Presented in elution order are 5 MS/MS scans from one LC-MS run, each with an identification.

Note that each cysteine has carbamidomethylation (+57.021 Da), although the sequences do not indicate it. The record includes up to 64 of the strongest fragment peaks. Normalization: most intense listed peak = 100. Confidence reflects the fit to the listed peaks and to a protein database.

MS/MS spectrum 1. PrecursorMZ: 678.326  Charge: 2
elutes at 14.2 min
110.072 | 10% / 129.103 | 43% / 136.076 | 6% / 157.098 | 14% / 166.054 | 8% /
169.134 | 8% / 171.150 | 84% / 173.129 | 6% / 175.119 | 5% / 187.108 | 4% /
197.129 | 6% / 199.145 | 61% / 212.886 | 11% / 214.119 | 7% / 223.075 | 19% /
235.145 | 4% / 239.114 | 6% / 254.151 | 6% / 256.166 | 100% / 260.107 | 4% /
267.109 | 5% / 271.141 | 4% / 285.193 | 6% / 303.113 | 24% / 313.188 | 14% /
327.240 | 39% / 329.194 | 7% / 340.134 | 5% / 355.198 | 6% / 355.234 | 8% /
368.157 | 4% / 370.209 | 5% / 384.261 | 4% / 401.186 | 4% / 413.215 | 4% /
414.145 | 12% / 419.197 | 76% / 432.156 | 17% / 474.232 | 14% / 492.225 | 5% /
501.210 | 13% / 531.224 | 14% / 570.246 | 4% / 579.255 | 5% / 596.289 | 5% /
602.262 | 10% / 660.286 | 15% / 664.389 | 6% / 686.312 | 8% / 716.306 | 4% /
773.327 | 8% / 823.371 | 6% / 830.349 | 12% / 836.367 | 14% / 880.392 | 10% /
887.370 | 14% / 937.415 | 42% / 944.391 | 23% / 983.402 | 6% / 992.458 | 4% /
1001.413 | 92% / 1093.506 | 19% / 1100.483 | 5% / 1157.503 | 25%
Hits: {"VVGVGGGGGNAVEHM[Oxidation]": 0.99}
Formula: C55H90N18O20S
Order not shown by the fragments: none
Fragment matches:
m/z 256.166: b3
m/z 1001.413: y11
m/z 171.150: a2
m/z 199.145: b2
m/z 129.103: internal-VG-CO
m/z 937.415: y11-CH4SO
m/z 327.240: a4
m/z 1157.503: y13
m/z 303.113: y2
m/z 944.391: y10
m/z 1093.506: y13-CH4SO
m/z 432.156: y3
m/z 157.098: internal-VG
m/z 531.224: y4
m/z 313.188: internal-VGVG
m/z 887.370: y9
m/z 501.210: y11++
m/z 414.145: y3-H2O
m/z 830.349: y8
m/z 602.262: y5
m/z 110.072: Imm-H
m/z 880.392: y10-CH4SO
m/z 355.234: b4
m/z 773.327: y7
m/z 166.054: y1
m/z 214.119: internal-GVG
m/z 823.371: y9-CH4SO
m/z 983.402: y11-H2O
m/z 239.114: y2-CH4SO
m/z 579.255: y13++
m/z 267.109: internal-EH
m/z 1100.483: y12
m/z 368.157: y3-CH4SO
m/z 716.306: y6
m/z 570.246: y13-H2O++
m/z 271.141: internal-GVGG

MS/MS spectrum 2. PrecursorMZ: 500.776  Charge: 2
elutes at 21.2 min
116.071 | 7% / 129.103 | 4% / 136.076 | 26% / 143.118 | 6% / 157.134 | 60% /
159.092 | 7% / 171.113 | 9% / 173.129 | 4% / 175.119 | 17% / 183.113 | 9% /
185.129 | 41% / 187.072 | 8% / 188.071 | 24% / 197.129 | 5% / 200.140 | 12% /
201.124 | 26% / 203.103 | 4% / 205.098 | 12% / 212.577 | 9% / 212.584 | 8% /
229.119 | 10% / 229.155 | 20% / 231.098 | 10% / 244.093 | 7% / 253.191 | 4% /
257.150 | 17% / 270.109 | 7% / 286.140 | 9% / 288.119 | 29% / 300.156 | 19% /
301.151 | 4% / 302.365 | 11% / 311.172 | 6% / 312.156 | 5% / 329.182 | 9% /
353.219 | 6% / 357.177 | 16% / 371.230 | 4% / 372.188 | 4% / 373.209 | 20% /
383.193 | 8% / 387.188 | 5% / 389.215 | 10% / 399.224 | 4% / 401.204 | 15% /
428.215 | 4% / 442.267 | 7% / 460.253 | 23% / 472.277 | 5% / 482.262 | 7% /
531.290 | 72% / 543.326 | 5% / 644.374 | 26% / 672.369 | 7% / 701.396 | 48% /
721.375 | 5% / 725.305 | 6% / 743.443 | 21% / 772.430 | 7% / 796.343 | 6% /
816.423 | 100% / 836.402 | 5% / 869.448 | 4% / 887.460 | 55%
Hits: {"IADGLAAAE[Methyl]R": 0.90}
Formula: C42H73N13O15
Order not shown by the fragments: A8-E9
Fragment matches:
m/z 816.423: y8
m/z 531.290: y5
m/z 157.134: a2
m/z 887.460: y9
m/z 701.396: y7
m/z 185.129: b2
m/z 644.374: y6
m/z 460.253: y4
m/z 300.156: b3
m/z 175.119: y1
m/z 357.177: b4
m/z 389.215: y3
m/z 329.182: a4
m/z 286.140: internal-DGL
m/z 171.113: internal-GL
m/z 187.072: internal-AD
m/z 244.093: internal-ADG
m/z 143.118: internal-GL-CO
m/z 372.188: y3-NH3
m/z 869.448: y9-H2O
m/z 301.151: y2-NH3

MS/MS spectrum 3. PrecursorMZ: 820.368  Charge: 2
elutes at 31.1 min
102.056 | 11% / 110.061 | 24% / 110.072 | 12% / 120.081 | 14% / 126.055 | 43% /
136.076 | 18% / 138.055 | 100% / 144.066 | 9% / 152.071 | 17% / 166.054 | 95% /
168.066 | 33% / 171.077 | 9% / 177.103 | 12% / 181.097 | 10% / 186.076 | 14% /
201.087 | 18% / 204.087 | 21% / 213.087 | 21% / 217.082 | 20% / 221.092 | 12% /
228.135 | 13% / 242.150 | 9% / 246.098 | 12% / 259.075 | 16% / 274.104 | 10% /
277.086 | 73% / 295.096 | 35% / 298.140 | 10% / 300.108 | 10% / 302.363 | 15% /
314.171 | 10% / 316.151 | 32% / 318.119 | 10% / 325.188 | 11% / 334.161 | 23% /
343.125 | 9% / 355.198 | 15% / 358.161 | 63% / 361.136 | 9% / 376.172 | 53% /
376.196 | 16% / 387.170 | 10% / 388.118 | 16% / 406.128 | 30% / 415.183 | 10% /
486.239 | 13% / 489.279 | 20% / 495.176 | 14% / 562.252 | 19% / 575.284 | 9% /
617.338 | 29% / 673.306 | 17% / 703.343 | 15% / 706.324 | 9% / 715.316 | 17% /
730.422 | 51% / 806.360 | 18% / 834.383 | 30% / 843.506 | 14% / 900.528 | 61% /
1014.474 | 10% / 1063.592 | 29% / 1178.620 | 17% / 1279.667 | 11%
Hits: {"MPSAVGYQPTLAEEM[Oxidation]": 0.90}
Formula: C70H110N16O25S2
Order not shown by the fragments: M1-A4, G6-Y7, P9-L11, A12-E13
Fragment matches:
m/z 166.054: y1
m/z 277.086: y2-H2O
m/z 295.096: y2
m/z 834.383: b8
m/z 406.128: y3-H2O
m/z 136.076: Imm-Y
m/z 806.360: y7
m/z 355.198: internal-PSAV
m/z 495.176: y4
m/z 486.239: b5
m/z 228.135: internal-AVG
m/z 102.056: Imm-E
m/z 314.171: internal-LAE
m/z 1014.474: b10-H2O
m/z 387.170: b4
m/z 575.284: internal-PSAVGY
m/z 706.324: b7

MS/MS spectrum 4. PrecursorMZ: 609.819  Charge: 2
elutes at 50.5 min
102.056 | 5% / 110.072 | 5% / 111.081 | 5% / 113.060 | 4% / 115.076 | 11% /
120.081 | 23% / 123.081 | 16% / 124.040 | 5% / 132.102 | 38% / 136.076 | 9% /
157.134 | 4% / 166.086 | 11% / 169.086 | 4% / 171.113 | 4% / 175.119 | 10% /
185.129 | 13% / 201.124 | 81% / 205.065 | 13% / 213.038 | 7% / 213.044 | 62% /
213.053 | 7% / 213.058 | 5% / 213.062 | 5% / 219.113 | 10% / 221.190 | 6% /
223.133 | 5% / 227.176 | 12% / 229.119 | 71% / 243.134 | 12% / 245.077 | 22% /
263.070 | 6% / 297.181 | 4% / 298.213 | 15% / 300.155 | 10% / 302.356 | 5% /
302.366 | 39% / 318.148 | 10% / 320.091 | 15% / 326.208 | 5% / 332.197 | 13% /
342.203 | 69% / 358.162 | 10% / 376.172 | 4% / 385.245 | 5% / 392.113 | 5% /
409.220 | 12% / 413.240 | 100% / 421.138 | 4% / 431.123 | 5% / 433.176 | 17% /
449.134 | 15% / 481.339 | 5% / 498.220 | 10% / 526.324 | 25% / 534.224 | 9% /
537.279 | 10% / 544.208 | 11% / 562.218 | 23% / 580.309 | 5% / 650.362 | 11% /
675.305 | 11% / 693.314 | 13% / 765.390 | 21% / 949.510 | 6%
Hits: {"DIIAILGM[Oxidation]DEL": 0.99}
Formula: C53H91N11O19S
Order not shown by the fragments: D1-I2, L6-M8, D9-E10
Fragment matches:
m/z 413.240: b4
m/z 201.124: a2
m/z 229.119: b2
m/z 342.203: b3
m/z 132.102: y1
m/z 526.324: b5
m/z 562.218: y5-H2O
m/z 245.077: internal-DE
m/z 433.176: internal-LGM[Oxidation]D
m/z 449.134: internal-GM[Oxidation]DE
m/z 298.213: internal-IIA
m/z 320.091: internal-GM[Oxidation]D
m/z 185.129: internal-IA
m/z 693.314: y6
m/z 205.065: internal-GM[Oxidation]
m/z 227.176: internal-II
m/z 243.134: y2-H2O
m/z 675.305: y6-H2O
m/z 358.162: y3-H2O
m/z 318.148: internal-LGM[Oxidation]
m/z 263.070: internal-M[Oxidation]D
m/z 392.113: internal-M[Oxidation]DE
m/z 385.245: a4
m/z 102.056: Imm-E
m/z 376.172: y3
m/z 157.134: internal-IA-CO
m/z 171.113: internal-LG

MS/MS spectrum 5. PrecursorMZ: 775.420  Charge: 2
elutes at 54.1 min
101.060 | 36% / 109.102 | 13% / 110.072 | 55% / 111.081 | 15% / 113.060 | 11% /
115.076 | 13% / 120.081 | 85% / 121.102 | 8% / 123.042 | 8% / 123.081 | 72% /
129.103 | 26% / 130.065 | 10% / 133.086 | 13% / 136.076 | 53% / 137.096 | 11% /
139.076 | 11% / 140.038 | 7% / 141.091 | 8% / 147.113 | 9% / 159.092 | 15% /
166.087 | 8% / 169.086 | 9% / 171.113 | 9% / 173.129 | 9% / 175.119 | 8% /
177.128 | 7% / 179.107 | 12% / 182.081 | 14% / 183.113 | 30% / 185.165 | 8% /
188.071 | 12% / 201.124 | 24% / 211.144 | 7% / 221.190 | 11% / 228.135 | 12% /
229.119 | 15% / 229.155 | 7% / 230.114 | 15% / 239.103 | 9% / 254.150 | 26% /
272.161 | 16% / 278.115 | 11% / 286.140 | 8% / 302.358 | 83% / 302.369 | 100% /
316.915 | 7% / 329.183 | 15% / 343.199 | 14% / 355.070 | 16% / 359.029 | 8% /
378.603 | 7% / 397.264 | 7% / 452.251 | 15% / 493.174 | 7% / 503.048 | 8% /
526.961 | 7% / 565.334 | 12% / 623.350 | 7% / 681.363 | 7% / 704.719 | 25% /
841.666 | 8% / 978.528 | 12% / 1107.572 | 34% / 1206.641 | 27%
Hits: {"ISAAVEANIDLFTGK picked at isotope +1": 0.99}
Formula: C69H113N17O23
Order not shown by the fragments: I1-S2, A7-D10, F12-G14
Fragment matches:
m/z 120.081: Imm-F
m/z 1107.572: y10
m/z 183.113: b2-H2O
m/z 1206.641: y11
m/z 129.103: y1-H2O
m/z 254.150: b3-H2O
m/z 201.124: b2
m/z 272.161: b3
m/z 230.114: internal-SAA
m/z 452.251: y4
m/z 329.183: internal-SAAV
m/z 343.199: b4
m/z 565.334: y5
m/z 978.528: y9
m/z 147.113: y1
m/z 173.129: a2

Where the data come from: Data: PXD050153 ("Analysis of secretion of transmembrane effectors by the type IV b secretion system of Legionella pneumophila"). The sample was prepared from Legionella pneumophila. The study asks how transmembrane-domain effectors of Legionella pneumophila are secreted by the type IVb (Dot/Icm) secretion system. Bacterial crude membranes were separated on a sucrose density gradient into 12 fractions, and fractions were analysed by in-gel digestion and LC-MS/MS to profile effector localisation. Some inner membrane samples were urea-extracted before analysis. Sucrose gradient membrane fractionation into 12 fractions, optional 8 M urea extraction, SDS-PAGE, in-gel trypsin/chymotrypsin digestion; Easy-nLC 1200 reversed phase 57 or 87 min gradient, Q Exactive HF data-dependent HCD. The peptides result from digestion with trypsin. Tandem mass spectra were obtained by HCD.